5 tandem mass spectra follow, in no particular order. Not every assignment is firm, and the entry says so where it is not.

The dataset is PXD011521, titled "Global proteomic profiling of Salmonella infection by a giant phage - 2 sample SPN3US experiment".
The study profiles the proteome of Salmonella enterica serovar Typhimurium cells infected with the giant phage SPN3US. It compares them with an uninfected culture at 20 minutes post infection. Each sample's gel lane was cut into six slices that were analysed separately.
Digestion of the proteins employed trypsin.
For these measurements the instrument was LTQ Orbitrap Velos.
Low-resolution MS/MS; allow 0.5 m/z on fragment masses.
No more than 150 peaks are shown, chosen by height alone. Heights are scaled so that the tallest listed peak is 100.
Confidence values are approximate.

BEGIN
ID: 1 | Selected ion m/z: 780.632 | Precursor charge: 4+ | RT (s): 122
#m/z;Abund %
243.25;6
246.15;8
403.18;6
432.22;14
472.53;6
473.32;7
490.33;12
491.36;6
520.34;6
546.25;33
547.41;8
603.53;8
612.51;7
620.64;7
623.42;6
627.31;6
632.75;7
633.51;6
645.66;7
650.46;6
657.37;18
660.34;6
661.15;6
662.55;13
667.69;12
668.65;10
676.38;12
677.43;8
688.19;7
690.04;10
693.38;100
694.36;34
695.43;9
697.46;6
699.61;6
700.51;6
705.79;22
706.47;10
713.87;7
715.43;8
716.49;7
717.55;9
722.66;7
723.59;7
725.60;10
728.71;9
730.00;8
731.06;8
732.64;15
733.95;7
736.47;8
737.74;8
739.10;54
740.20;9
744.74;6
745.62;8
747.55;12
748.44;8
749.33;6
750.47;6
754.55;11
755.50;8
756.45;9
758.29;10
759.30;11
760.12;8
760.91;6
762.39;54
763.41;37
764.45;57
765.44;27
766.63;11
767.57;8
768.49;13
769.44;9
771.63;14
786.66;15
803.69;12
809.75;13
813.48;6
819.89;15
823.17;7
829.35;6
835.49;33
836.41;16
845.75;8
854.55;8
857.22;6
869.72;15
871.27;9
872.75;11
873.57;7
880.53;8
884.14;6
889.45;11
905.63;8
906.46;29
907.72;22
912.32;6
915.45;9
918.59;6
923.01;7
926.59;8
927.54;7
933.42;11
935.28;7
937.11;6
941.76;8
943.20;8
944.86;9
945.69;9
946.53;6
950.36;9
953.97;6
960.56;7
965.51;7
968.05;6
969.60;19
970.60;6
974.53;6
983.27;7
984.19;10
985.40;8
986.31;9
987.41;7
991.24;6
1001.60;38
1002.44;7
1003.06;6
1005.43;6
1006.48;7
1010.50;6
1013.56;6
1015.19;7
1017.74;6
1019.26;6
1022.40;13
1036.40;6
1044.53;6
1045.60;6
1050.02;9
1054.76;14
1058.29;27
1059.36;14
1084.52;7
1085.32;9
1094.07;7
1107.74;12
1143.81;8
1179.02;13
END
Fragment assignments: none made
Candidate sequences: not identified

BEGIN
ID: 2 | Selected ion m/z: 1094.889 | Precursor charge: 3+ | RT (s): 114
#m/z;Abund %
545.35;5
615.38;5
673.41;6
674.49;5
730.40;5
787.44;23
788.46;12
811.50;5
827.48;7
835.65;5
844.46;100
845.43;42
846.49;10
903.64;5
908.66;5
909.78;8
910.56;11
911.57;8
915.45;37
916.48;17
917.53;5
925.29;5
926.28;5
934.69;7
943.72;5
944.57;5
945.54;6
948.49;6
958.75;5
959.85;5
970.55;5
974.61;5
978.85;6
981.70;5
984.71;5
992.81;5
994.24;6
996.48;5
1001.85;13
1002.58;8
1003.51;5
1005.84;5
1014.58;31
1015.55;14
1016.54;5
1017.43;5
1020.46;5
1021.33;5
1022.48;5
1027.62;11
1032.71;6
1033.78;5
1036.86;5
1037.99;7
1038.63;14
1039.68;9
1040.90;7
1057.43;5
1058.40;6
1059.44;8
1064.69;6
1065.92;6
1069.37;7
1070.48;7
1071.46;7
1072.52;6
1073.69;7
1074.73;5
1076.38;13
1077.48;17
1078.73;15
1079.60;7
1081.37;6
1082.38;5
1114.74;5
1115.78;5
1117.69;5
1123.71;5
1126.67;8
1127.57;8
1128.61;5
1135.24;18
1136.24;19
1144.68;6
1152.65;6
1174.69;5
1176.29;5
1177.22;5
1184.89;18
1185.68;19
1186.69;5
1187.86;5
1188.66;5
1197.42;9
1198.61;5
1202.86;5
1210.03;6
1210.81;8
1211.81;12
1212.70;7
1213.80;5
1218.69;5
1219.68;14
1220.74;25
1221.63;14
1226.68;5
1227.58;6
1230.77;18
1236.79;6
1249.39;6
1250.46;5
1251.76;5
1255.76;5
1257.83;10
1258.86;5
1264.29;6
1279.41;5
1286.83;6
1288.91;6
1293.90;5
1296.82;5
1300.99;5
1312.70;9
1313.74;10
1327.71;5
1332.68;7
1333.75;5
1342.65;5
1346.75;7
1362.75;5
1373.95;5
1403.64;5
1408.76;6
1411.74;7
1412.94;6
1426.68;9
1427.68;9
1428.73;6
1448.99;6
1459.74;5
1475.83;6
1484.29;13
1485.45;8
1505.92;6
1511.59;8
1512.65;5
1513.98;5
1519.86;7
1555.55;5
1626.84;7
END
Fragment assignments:
* 545.35 = y5
* 673.41 = y6
* 787.44 = y7
* 788.46 = y7 isotope
* 811.50 = b7
* 844.46 = y8
* 845.43 = y8 isotope
* 910.56 = b8
* 911.57 = b8 isotope
* 915.45 = y9
* 916.48 = y9 isotope
* 1014.58 = y10
* 1015.55 = y10 isotope
* 1038.63 = b9
* 1039.68 = b9 isotope
* 1127.57 = y11
* 1128.61 = y11 isotope
* 1135.24 = b22++
* 1184.89 = b23++
* 1255.76 = y12
* 1408.76 = b13-H2O
* 1426.68 = b13
* 1427.68 = b13 isotope
* 1626.84 = b15
Candidate sequences:
#1 LLDIVQEVQN[Deamidated]GSESISTAAAQIVAGNQDLAAR (confidence 55%)
#2 LLDIVQEVQ[Deamidated]NGSESISTAAAQIVAGNQDLAAR (confidence 5%)

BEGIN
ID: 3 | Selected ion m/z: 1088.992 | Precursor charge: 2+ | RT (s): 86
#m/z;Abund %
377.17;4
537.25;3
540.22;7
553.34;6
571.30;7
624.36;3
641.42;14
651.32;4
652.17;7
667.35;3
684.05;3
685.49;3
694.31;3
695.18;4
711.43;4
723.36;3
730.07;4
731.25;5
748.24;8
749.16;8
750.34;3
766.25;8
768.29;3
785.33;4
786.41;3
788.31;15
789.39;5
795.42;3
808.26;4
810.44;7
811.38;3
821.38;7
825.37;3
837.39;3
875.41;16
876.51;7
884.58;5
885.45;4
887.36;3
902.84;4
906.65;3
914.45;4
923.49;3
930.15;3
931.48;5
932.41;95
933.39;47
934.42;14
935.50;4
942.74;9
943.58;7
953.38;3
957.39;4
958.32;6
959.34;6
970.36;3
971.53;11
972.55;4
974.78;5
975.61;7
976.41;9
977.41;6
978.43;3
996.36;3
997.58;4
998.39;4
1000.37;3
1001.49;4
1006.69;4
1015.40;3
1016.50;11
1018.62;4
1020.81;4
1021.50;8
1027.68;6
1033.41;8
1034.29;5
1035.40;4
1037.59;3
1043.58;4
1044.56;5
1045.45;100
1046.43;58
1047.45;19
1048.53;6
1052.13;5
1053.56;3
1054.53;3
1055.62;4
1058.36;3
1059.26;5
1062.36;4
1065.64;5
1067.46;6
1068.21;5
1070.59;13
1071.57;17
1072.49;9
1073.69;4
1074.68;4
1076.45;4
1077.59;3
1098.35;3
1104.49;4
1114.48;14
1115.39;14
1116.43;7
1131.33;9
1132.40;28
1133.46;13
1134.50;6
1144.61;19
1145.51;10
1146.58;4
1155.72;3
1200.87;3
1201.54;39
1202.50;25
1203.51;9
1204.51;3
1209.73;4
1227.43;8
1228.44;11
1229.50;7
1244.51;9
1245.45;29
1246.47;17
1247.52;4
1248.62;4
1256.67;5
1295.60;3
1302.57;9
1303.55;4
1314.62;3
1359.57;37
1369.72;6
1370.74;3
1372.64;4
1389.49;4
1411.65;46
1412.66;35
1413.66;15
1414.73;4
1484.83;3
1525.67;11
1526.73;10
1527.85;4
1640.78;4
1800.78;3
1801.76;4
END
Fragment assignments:
* 377.17 = y3
* 537.25 = b4
* 540.22 = y4
* 641.42 = y5
* 652.17 = b5
* 748.24 = b6-H2O
* 749.16 = b6-NH3
* 750.34 = b6-NH3 isotope
* 766.25 = b6
* 788.31 = y6
* 789.39 = y6 isotope
* 875.41 = y7
* 876.51 = y7 isotope
* 932.41 = y8
* 933.39 = y8 isotope
* 942.74 = y17++
* 958.32 = b8-H2O
* 959.34 = b8-NH3
* 976.41 = b8
* 977.41 = b8 isotope
* 1015.40 = b9-H2O
* 1033.41 = b9
* 1034.29 = b9 isotope
* 1045.45 = y9
* 1046.43 = y9 isotope
* 1114.48 = b10-H2O
* 1115.39 = b10-NH3
* 1116.43 = b10-NH3 isotope
* 1132.40 = b10
* 1133.46 = b10 isotope
* 1144.61 = y10
* 1145.51 = y10 isotope
* 1201.54 = y11
* 1202.50 = y11 isotope
* 1227.43 = b11-H2O
* 1228.44 = b11-NH3
* 1229.50 = b11-NH3 isotope
* 1245.45 = b11
* 1246.47 = b11 isotope
* 1302.57 = b12
* 1303.55 = b12 isotope
* 1314.62 = y12
* 1389.49 = b13
* 1411.65 = y13
* 1412.66 = y13 isotope
* 1525.67 = y14
* 1526.73 = y14 isotope
* 1640.78 = y15
* 1800.78 = b16
* 1801.76 = b16 isotope
Candidate sequences:
#1 YEQ[Deamidated]DDNPLGVIGSFTYTEK (confidence 80%)
#2 YEQDDN[Deamidated]PLGVIGSFTYTEK (confidence 10%)

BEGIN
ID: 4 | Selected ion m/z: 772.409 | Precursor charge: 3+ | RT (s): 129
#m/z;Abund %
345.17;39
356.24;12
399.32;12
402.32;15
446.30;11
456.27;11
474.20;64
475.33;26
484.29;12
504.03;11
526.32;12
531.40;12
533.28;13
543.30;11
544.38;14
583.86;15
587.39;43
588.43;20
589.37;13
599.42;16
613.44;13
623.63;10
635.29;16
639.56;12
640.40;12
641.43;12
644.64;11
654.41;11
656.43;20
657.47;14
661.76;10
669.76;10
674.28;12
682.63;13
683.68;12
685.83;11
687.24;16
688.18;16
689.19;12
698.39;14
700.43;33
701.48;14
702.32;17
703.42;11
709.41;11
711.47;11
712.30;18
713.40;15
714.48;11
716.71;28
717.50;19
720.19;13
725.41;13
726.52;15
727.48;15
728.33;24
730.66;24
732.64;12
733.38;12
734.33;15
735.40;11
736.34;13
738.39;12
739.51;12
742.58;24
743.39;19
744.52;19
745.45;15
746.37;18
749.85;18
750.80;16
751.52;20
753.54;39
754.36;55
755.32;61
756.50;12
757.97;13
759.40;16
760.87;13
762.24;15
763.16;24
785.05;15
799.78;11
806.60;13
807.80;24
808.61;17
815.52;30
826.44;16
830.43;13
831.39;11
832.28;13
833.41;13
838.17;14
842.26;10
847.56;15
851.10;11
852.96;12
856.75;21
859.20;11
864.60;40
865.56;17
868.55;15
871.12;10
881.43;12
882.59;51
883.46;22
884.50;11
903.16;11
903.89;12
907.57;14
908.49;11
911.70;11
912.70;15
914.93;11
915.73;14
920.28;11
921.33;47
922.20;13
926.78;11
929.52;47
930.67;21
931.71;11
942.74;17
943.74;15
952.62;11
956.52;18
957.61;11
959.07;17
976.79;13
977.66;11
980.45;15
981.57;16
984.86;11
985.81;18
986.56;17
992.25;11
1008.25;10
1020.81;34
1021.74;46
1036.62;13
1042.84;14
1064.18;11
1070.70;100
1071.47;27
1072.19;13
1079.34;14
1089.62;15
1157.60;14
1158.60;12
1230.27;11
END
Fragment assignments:
* 345.17 = y3
* 356.24 = b3
* 474.20 = y4
* 475.33 = y4 isotope
* 484.29 = b5
* 587.39 = y5
* 588.43 = y5 isotope
* 599.42 = b6
* 656.43 = b7
* 700.43 = y6
* 701.48 = y6 isotope
* 815.52 = y7
* 859.20 = y15++
* 864.60 = b9-H2O or b16++
* 882.59 = b9
* 883.46 = b9 isotope
* 921.33 = b17++
* 1021.74 = b19++
* 1157.60 = b11
Candidate sequences:
#1 Q[Deamidated]IIGADGLIFQDLDDLIEAVR (confidence 95%)
PTMs: deamidation on Q1 | Matched intensity: 21%

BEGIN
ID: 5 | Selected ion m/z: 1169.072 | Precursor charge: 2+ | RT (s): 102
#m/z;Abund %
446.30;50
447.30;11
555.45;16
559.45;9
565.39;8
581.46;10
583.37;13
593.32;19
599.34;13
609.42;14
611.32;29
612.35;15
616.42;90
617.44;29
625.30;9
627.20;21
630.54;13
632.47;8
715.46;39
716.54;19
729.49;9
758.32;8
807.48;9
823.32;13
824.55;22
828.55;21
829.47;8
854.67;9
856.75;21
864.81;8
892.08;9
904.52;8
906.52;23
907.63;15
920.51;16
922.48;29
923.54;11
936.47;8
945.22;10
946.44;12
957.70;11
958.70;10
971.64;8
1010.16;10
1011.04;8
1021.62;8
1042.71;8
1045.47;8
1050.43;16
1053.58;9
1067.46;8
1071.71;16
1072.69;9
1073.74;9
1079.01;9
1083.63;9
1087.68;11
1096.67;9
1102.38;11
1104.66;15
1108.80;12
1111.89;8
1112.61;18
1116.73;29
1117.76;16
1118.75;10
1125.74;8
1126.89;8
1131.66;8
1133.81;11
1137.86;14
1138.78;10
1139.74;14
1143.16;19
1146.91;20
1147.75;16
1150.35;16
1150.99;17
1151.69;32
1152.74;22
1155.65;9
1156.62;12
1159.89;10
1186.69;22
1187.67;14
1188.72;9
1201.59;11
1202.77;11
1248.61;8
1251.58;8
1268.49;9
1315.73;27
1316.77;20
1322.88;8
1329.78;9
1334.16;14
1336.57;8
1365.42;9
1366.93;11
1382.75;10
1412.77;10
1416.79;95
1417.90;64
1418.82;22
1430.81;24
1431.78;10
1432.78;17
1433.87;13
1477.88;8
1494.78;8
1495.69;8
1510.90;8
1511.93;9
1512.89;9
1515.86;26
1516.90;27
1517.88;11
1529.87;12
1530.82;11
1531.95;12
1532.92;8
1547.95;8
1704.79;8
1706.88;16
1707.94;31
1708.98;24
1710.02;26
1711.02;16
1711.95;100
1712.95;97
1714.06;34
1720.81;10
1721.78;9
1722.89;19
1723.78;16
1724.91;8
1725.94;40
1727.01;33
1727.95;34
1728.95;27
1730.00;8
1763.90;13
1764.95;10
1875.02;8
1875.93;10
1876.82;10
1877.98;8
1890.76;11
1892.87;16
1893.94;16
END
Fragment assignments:
* 446.30 = y4
* 559.45 = y5
* 593.32 = b6-NH3
* 616.42 = y6
* 617.44 = y6 isotope
* 715.46 = y7
* 716.54 = y7 isotope
* 758.32 = y14++
* 828.55 = y8
* 829.47 = y8 isotope
* 904.52 = b9-NH3
* 957.70 = y9
* 1010.16 = y19++
* 1071.71 = y10
* 1072.69 = y10 isotope
* 1083.63 = y20++
* 1151.69 = b11
* 1152.74 = b11 isotope
* 1186.69 = y11
* 1187.67 = y11 isotope
* 1248.61 = b12-H2O
* 1315.73 = y12
* 1316.77 = y12 isotope
* 1416.79 = y13
* 1417.90 = y13 isotope
* 1515.86 = y14
* 1516.90 = y14 isotope
* 1704.79 = b16-NH3
* 1727.95 = y16
* 1728.95 = y16 isotope
* 1875.02 = b18-NH3
* 1875.93 = b18-NH3 isotope
Candidate sequences:
#1 NGFAGYP[Oxidation]VVTEDNELVGIITGR (confidence 35%)